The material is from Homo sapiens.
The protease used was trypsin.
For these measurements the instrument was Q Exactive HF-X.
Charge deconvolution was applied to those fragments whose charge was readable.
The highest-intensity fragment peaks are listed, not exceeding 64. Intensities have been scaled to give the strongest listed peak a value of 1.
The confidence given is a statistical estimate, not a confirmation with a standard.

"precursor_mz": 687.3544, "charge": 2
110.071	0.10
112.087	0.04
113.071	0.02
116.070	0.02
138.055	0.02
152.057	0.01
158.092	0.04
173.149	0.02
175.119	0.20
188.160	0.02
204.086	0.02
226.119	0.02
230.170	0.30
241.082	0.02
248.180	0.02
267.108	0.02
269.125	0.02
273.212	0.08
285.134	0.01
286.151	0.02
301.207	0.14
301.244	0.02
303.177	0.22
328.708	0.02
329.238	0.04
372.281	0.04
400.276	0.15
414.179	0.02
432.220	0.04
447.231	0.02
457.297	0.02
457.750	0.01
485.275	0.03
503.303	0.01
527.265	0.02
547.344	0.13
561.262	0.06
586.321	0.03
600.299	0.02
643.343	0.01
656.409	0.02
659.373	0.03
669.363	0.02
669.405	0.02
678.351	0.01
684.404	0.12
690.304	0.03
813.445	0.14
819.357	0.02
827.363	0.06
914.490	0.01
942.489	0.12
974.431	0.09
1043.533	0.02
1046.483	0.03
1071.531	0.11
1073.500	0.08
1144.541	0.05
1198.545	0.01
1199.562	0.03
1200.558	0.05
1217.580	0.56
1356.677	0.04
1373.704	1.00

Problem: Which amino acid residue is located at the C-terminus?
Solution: That is arginine (R).

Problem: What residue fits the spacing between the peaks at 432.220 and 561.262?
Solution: The spacing of 129.042 matches glutamate (E), whose residue mass is 129.043.

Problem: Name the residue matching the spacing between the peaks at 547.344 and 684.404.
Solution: Peak-to-peak difference 137.060; matches histidine (H), residue mass 137.059.

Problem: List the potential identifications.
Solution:
- [TMT6plex]-AVFHEEEQR (0.99)

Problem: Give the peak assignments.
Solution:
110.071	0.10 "imm. H"
112.087	0.04 "imm. R-NH3"
113.071	0.02 "unknown"
116.070	0.02 "unknown"
138.055	0.02 "unknown"
152.057	0.01 "unknown"
158.092	0.04 "y1-NH3"
173.149	0.02 "unknown"
175.119	0.20 "y1"
188.160	0.02 "unknown"
204.086	0.02 "unknown"
226.119	0.02 "unknown"
230.170	0.30 "tag ion"
241.082	0.02 "unknown"
248.180	0.02 "unknown"
267.108	0.02 "internal HE"
269.125	0.02 "unknown"
273.212	0.08 "a1"
285.134	0.01 "internal FH"
286.151	0.02 "y2-NH3"
301.207	0.14 "b1"
301.244	0.02 "unknown"
303.177	0.22 "y2"
328.708	0.02 "unknown"
329.238	0.04 "unknown"
372.281	0.04 "a2"
400.276	0.15 "b2"
414.179	0.02 "internal FHE"
432.220	0.04 "y3"
447.231	0.02 "unknown"
457.297	0.02 "unknown"
457.750	0.01 "unknown"
485.275	0.03 "unknown"
503.303	0.01 "unknown"
527.265	0.02 "b7-H2O 2+"
547.344	0.13 "b3"
561.262	0.06 "y4"
586.321	0.03 "unknown"
600.299	0.02 "b8 2+"
643.343	0.01 "unknown"
656.409	0.02 "a4"
659.373	0.03 "unknown"
669.363	0.02 "unknown"
669.405	0.02 "unknown"
678.351	0.01 "p-H2O 2+"
684.404	0.12 "b4"
690.304	0.03 "y5"
813.445	0.14 "b5"
819.357	0.02 "unknown"
827.363	0.06 "y6"
914.490	0.01 "a6"
942.489	0.12 "b6"
974.431	0.09 "y7"
1043.533	0.02 "a7"
1046.483	0.03 "unknown"
1071.531	0.11 "b7"
1073.500	0.08 "y8"
1144.541	0.05 "unknown"
1198.545	0.01 "unknown"
1199.562	0.03 "unknown"
1200.558	0.05 "unknown"
1217.580	0.56 "unknown"
1356.677	0.04 "unknown"
1373.704	1.00 "p"

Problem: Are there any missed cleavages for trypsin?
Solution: Zero missed sites.

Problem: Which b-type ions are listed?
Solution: b1, b2, b3, b4, b5, b6, b7 and b8.

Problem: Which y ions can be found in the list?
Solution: y1, y2, y3, y4, y5, y6, y7 and y8.